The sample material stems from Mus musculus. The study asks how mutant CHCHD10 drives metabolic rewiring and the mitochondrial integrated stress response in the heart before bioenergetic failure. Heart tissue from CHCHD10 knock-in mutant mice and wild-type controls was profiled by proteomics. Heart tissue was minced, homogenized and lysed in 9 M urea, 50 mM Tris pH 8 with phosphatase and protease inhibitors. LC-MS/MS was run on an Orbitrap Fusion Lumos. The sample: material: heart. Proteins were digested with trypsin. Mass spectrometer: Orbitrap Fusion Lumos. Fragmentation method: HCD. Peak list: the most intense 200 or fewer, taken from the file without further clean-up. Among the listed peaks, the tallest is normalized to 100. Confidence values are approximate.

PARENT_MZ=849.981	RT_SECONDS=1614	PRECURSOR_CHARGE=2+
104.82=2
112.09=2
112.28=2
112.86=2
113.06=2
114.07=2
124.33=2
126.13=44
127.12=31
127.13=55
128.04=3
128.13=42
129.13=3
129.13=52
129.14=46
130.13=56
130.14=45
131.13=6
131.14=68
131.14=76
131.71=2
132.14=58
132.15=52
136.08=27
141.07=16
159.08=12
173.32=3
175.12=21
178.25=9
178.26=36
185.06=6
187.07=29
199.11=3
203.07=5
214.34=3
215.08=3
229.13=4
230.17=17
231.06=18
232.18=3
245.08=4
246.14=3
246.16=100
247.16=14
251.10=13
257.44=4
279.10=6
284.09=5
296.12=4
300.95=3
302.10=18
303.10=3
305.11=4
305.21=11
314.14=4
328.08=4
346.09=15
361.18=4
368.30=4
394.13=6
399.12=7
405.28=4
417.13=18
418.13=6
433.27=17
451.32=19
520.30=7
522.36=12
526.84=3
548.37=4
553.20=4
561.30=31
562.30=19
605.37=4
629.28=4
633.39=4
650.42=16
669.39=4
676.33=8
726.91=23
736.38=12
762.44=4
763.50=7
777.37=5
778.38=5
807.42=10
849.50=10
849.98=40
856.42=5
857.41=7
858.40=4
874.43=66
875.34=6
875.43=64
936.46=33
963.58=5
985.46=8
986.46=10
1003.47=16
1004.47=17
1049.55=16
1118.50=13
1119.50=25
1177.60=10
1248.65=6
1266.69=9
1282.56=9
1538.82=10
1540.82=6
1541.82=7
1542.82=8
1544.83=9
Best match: [+304.2071]-QSSEAEIQAK[+304.2071], firm
Molecular formula: C60[13C]14H125N15[15N]4O25 | Calculated monoisotopic mass: 1697.9445 Da | Cleavages seen: 8 of 9 | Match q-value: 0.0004 | From protein: Plectin (Plec, Q9QXS1) | Residues: 1572-1581 | Species: Mus musculus
Explained peaks: 126.13 reporter, 127.12 reporter, 127.13 reporter, 128.13 reporter, 129.13 reporter, 129.13 reporter, 129.14 reporter, 130.13 reporter, 130.14 reporter, 131.13 reporter, 131.14 reporter, 131.14 reporter, 132.14 reporter, 132.15 reporter, 305.21 intact tag, 405.28 a1, 433.27 b1, 451.32 y1, 520.30 b2, 522.36 y2, 633.39 y3-NH3, 650.42 y3, 736.38 b4, 763.50 y4, 807.42 b5, 849.98 parent++, 936.46 b6, 963.58 y6, 1049.55 b7, 1177.60 b8, 1248.65 b9, 1266.69 y9